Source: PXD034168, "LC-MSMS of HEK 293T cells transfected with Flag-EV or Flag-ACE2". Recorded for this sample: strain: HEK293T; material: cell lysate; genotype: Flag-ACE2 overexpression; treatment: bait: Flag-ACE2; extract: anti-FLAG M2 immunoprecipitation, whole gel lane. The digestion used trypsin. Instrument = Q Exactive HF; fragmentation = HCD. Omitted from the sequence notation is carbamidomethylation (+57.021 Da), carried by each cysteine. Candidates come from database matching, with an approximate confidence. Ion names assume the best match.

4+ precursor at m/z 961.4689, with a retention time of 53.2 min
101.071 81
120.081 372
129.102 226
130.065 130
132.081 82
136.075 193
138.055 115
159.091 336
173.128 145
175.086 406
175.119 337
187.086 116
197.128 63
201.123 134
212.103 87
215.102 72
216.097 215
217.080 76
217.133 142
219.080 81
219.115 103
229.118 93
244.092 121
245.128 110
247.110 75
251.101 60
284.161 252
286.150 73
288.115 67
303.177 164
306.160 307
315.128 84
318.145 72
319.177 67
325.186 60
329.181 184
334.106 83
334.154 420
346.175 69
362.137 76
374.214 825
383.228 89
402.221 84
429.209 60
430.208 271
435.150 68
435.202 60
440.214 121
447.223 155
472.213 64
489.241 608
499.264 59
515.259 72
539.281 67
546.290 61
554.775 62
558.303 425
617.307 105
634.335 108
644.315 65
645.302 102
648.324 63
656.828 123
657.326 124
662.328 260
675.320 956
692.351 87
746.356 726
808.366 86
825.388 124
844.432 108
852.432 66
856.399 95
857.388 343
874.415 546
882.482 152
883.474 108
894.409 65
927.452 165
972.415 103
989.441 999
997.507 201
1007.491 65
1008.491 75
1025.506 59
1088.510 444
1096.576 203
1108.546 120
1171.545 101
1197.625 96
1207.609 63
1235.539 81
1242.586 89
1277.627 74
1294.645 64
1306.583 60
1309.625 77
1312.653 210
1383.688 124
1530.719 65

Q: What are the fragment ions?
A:
y1 175.119
y2 303.177
y3 374.214
y4 489.241
y5 675.320
y6 746.356
y7 874.415
y8 989.441
y9 1088.510
y10 1235.539
y11 1306.583
y23²⁺ 1309.625
b2 334.154
b3 435.202
b5 662.328
b6 825.388
b8 1025.506
b17²⁺ 997.507
y2-NH3 286.150
y4-NH3 472.213
y7-H2O 856.399
y7-NH3 857.388
y8-NH3 972.415
y10-CH4SO 1171.545
y11-CH4SO 1242.586
b5-H2O 644.315
b5-NH3 645.302
b6-NH3 808.366
b7-H2O 894.409
b8-H2O 1007.491
b9-H2O 1108.546
b10-H2O 1207.609
a2 306.160
a5 634.335
int(SL-CO) 173.128
int(VP) 197.128
int(SL) 201.123
int(PN) 212.103
int(DV) 215.102
int(TN) 216.097
int(TD) 217.080
int(PF-CO) 217.133
int(AM(+15.99)) 219.080
int(M(+15.99)V-CO) 219.115
int(ID) 229.118
int(DQ) 244.092
int(PF) 245.128
int(M(+15.99)V) 247.110
int(YS) 251.101
int(DQA) 315.128
int(AM(+15.99)V) 318.145
int(PNI) 325.186
int(TNL) 329.181
int(DAM(+15.99)) 334.106
int(M(+15.99)VD) 362.137
int(PFGQ) 430.208
int(TDAM(+15.99)) 435.150
int(PNID) 440.214
int(WTNL) 515.259
int(PNIDV) 539.281
int(PFGQK) 558.303
imm. Q 101.071
imm. F 120.081
imm. Y 136.075
imm. W 159.091
b8-H2O 13C 1008.491

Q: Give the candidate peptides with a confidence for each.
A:
1. FWTNLYSLTVPFGQKPNIDVTDAM(+15.99)VDQAWDAQR: confident, 99%

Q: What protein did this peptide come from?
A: Angiotensin-converting enzyme 2 (ACE2, Q9BYF1), residues 274 to 306.

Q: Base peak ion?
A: m/z 989.441 corresponds to y8, i.e. the last 8 residues (DQAWDAQR), charge 1+.

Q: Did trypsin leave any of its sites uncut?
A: Missed sites: 0.

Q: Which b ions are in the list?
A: b2, b3, b5, b6, b8 and b17.